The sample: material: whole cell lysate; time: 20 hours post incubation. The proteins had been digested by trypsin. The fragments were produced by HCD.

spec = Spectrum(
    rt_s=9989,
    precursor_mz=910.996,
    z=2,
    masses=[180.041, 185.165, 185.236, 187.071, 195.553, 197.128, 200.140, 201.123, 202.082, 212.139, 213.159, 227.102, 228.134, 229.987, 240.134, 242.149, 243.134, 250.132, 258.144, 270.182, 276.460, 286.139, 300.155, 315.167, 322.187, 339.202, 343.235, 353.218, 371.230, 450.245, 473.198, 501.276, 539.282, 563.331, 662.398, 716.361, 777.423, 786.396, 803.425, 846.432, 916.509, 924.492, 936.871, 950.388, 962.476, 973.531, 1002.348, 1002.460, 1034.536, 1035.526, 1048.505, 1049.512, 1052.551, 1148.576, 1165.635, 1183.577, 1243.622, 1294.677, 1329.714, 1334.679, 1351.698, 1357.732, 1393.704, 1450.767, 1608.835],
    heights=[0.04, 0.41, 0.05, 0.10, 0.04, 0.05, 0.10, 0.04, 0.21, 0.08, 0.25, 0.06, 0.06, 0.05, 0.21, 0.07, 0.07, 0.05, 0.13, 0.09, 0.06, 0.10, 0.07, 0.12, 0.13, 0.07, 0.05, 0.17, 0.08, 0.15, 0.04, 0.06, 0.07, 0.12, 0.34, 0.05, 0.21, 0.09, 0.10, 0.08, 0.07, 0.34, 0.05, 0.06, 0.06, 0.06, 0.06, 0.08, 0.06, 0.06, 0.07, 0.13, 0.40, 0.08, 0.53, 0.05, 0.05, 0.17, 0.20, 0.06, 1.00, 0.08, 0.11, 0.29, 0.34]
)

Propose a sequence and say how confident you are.
IVGTVGELQFDVIQFR - 0.99

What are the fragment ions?
185.17 is a2, 187.07 is internal-GE, 201.12 is internal-TV, 213.16 is b2, 240.13 is internal-VGT-H2O, 242.15 is internal-LQ, 243.13 is internal-EL, 258.14 is internal-VGT, 270.18 is b3, 286.14 is internal-VGE, 300.16 is internal-GEL, 315.17 is internal-GTVG, 322.19 is y2, 343.24 is a4, 353.22 is b4-H2O, 371.23 is b4, 450.25 is y3, 563.33 is y4, 662.40 is y5, 777.42 is y6, 924.49 is y7, 1034.54 is y8-H2O, 1035.53 is y8-NH3, 1052.55 is y8, 1165.64 is y9, 1294.68 is y10, 1334.68 is y11-NH3, 1351.70 is y11, 1450.77 is y12, 1608.84 is y14

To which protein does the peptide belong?
Peptide chain release factor 3 (prfC, Q8KE72), residues 433 to 448.

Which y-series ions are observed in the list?
y2, y3, y4, y5, y6, y7, y8, y9, y10, y11, y12 and y14.